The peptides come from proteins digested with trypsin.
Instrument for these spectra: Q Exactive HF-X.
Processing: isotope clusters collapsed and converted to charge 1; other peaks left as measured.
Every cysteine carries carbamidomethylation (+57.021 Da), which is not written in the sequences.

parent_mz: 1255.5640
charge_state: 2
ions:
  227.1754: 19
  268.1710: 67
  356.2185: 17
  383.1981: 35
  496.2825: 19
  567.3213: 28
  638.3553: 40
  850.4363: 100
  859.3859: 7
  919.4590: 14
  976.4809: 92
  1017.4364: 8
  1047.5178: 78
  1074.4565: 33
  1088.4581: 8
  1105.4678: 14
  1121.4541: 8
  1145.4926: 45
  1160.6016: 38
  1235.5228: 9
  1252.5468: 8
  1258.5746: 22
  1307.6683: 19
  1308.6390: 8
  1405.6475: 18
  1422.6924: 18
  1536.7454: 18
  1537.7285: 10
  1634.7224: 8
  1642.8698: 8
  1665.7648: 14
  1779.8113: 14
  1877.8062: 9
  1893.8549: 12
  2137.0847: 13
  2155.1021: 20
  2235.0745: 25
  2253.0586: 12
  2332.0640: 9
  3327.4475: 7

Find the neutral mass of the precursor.
First m/z − 1.00728, then × 2: 2509.113 Da.

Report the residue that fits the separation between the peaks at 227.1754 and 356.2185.
The two peaks differ by 129.0431; this matches glutamate (E), residue mass 129.0426.

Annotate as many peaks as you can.
227.18 = b2, 268.17 = y2, 356.22 = b3, 383.20 = y3, 496.28 = y4, 567.32 = y5, 638.36 = y6, 850.44 = y8, 859.39 = b7-NH3, 919.46 = y9-H3PO4, 976.48 = y10-H3PO4, 1017.44 = y9, 1047.52 = y11-H3PO4, 1074.46 = y10, 1088.46 = b9-NH3, 1145.49 = y11, 1160.60 = y12-H3PO4, 1235.52 = b10-NH3, 1252.55 = b10, 1258.57 = y12, 1307.67 = y13-H3PO4, 1405.65 = y13, 1422.69 = y14-H3PO4, 1536.75 = y15-H3PO4, 1634.72 = y15, 1779.81 = y17-H3PO4, 1877.81 = y17, 1893.85 = y18-H3PO4

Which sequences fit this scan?
ILEYNNENDFLAGS[Phospho]PDAAIDSR[Label:13C(6)]
How sure: 99%

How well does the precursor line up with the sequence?
Compared with the calculated m/z (1255.5626), the error amounts to +1.2 ppm.

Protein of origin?
RNA-binding protein MEX3A (MEX3A, A1L020), residues 295 to 316.

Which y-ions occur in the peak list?
y2, y3, y4, y5, y6, y8, y9, y10, y11, y12, y13, y15 and y17.

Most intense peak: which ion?
Peak at m/z 850.4363, assigned y8: the last 8 residues (PDAAIDSR), charge 1+.